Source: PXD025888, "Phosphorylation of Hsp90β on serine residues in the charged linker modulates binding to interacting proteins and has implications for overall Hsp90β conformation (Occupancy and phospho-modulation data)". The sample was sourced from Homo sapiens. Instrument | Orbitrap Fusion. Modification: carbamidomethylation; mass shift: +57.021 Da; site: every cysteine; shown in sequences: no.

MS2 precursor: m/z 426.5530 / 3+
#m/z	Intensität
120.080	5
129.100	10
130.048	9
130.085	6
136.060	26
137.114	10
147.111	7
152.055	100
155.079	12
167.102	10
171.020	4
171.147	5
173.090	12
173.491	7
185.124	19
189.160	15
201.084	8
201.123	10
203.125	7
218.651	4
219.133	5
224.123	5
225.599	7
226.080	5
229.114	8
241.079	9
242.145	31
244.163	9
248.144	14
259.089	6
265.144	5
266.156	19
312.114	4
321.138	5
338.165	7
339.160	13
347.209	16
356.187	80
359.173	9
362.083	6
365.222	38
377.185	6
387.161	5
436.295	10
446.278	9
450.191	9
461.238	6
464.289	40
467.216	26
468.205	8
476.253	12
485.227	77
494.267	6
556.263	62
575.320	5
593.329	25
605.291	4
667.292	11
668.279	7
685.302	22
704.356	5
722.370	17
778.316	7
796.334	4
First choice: K(+8.01)EVVEEAENGR(+10.01) (99%)
PTMs: a heavy SILAC label on K1 and a heavy SILAC label on R11
Formula: C39[13C]12H86N10[15N]6O21
Precursor error: -0.5 ppm
Intensity explained: 64%
Measured neutral mass: 1276.637 Da
Matched peaks:
int EA-CO: 173.090
y1+: 185.124
int EA: 201.084
int EV-CO: 201.123
int EV: 229.114
int EE-H2O: 241.079
y2+: 242.145
b2-H2O+: 248.144
int EE: 259.089
b2+: 266.156
y9+++: 338.165
y3-NH3+: 339.160
b3-H2O+: 347.209
y3+: 356.187
b3+: 365.222
a4+: 436.295
b4-H2O+: 446.278
b4+: 464.289
y4-H2O+: 467.216
y4-NH3+: 468.205
y4+: 485.227
y5+: 556.263
b5-H2O+: 575.320
b5+: 593.329
y6-H2O+: 667.292
y6-NH3+: 668.279
y6+: 685.302
b6-H2O+: 704.356
b6+: 722.370
y7-H2O+: 796.334